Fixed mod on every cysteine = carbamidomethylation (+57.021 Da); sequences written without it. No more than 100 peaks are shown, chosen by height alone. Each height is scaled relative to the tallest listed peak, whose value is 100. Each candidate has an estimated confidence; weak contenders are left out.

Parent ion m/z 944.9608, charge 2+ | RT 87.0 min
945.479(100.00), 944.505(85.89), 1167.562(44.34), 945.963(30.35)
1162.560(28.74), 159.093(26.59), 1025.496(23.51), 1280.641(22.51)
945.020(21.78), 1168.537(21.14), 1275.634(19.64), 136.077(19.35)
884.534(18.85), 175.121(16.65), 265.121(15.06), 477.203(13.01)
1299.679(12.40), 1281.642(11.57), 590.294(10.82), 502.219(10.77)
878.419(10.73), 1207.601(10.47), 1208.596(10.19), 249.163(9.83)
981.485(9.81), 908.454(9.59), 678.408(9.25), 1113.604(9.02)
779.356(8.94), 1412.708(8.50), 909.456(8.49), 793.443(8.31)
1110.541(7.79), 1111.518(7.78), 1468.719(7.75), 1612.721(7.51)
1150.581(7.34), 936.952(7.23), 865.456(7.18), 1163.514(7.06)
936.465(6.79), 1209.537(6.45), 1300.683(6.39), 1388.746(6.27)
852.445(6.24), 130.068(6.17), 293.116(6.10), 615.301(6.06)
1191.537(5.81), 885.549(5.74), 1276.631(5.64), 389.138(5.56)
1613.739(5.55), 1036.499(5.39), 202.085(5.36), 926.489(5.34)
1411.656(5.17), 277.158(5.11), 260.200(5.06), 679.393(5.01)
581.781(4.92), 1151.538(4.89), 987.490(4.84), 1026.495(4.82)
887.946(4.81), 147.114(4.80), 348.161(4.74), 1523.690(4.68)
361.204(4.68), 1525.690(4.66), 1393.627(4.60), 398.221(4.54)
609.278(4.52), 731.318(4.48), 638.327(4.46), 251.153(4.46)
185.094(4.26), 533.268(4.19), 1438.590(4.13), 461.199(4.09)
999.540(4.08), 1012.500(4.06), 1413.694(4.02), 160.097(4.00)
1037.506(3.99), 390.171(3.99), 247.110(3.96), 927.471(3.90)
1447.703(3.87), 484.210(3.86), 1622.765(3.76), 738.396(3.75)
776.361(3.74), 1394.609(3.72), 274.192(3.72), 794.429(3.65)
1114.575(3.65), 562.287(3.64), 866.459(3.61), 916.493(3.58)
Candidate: LYSNMLGEENTYLWR, 0.99
Modifications: none; Molecular formula: C85H125N21O26S; Precursor mass error: +13.0 ppm; Share of listed intensity explained: 22%; Backbone bonds with an ion: 11 of 14; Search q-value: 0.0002; Organism: Homo sapiens; Specificity: one end was not made by the enzyme
Peaks accounted for:
175.12,y1 +R
361.20,y2 +W
738.40,y5 +TYL
852.45,y6 +N
981.49,y7 +E
1110.54,y8 +E
1167.56,y9 +G
1280.64,y10 +L
1411.66,y11 +M
1525.69,y12 +N
1612.72,y13 +S
277.16,b2 +LY
609.28,b5 +SNM
1151.54,b10
461.20,b4-NH3
249.16,a2
136.08,Y immonium
159.09,W immonium
160.10,W immonium isotope
1281.64,y10 isotope

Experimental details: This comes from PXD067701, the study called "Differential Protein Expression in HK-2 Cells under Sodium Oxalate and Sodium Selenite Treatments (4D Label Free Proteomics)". Species sampled: Homo sapiens. Sample details: strain: HK-2; material: cells. Proteins were proteolysed with trypsin. Setup: Q Exactive, HCD.